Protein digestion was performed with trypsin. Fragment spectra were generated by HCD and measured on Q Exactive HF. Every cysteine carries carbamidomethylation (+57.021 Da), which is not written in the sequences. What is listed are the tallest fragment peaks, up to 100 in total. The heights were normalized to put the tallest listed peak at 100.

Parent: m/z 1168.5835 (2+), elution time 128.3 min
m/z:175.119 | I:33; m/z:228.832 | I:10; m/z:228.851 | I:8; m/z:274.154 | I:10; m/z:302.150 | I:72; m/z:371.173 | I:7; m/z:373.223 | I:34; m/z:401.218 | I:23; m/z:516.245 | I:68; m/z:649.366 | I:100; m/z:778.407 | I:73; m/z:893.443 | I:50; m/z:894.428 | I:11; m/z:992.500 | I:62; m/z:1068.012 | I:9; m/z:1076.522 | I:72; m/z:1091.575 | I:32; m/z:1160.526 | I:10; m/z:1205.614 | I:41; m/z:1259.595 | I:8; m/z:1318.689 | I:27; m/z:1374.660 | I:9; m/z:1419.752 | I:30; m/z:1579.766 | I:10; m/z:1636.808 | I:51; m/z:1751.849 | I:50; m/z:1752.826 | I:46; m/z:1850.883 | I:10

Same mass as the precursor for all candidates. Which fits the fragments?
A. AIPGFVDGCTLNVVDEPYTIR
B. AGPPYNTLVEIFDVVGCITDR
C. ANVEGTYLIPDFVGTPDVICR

A, i.e. AIPGFVDGCTLNVVDEPYTIR. Match counts for b and y ions: 14 for A, 1 for B and 1 for C.

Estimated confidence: confident
Peak annotations:
- y1 +R, 175.12
- y5, 649.37
- y6 +E, 778.41
- y7 +D, 893.44
- y8 +V, 992.50
- y9 +V, 1091.58
- y10 +N, 1205.61
- y11 +L, 1318.69
- y12 +T, 1419.75
- y13 +C, 1579.77
- y14 +G, 1636.81
- y15 +D, 1751.85
- y16 +V, 1850.88
- y19²⁺ +PGF, 1076.52
- y19-NH3²⁺, 1068.01
- int(PGF), 302.15
- int(PGFV), 401.22
- int(PGFVD), 516.25